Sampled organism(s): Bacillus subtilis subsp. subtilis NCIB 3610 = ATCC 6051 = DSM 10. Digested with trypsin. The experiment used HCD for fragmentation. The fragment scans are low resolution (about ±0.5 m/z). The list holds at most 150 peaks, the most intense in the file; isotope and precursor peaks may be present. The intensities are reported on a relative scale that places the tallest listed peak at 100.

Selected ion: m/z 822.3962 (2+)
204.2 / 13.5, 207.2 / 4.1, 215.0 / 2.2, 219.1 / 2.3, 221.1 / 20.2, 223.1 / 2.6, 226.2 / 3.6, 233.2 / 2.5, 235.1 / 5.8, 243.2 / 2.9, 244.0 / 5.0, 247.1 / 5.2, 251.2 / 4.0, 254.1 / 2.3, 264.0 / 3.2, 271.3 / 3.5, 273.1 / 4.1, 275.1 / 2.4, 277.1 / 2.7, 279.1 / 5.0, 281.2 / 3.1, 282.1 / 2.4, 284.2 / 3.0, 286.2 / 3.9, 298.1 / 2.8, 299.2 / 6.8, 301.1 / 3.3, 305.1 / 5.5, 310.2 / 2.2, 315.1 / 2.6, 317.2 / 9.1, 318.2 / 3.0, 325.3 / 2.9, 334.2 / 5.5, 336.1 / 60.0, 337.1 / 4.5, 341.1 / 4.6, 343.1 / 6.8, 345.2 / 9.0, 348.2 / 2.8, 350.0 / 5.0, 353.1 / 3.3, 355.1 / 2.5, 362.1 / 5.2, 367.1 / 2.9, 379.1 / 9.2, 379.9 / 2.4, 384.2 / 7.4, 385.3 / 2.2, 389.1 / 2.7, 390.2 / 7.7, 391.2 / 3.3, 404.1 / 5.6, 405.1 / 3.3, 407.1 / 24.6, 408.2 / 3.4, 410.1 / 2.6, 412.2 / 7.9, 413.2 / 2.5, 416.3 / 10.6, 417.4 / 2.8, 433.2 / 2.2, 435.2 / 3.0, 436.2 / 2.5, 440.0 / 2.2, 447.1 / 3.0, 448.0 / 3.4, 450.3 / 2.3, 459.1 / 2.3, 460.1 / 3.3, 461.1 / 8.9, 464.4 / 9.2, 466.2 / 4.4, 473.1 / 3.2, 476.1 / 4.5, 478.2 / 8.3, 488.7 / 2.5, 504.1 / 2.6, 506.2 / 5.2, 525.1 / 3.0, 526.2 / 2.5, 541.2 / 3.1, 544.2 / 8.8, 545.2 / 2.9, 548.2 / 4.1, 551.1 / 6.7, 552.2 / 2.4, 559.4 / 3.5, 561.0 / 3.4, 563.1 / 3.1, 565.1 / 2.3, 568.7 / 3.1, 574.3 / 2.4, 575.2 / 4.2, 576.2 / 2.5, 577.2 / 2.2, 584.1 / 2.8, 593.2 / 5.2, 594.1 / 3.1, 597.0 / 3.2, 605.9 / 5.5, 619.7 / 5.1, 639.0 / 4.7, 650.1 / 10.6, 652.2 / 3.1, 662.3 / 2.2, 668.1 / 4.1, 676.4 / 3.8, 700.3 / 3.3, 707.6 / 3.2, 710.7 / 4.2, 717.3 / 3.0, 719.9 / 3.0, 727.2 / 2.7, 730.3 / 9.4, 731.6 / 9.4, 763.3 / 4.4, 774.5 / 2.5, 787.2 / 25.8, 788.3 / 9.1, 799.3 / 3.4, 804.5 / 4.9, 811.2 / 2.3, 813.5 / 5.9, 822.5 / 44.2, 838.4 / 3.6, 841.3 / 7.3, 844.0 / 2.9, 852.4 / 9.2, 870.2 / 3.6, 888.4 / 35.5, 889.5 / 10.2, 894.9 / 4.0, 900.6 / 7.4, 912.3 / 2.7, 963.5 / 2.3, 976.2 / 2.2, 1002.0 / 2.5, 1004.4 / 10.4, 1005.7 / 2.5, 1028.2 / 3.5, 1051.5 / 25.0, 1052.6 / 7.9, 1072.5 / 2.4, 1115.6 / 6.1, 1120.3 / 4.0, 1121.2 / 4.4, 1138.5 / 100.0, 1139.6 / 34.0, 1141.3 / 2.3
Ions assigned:
345.2: y3
416.3: y4
544.2: y5
730.3: y6
787.2: y7
888.4: y8
1051.5: y9
1138.5: y10
221.1: b2
336.1: b3
407.1: b4
506.2: b5
593.2: b6
389.1: b4-H2O
575.2: b6-H2O
379.1: a4
478.2: a5
408.2: b4 M+1
417.4: y4 M+1
545.2: y5 M+1
788.3: y7 M+1
889.5: y8 M+1
1052.6: y9 M+1
1139.6: y10 M+1
Call: GYDAVSYTGWQAGIR
Chance of being right: 99%
Monoisotopic mass: 1642.7740 Da | Bonds covered: 11 of 14 | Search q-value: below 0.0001 | Precursor neutral mass: 1642.778 Da | Order taken from the database: G1-Y2, G13-R15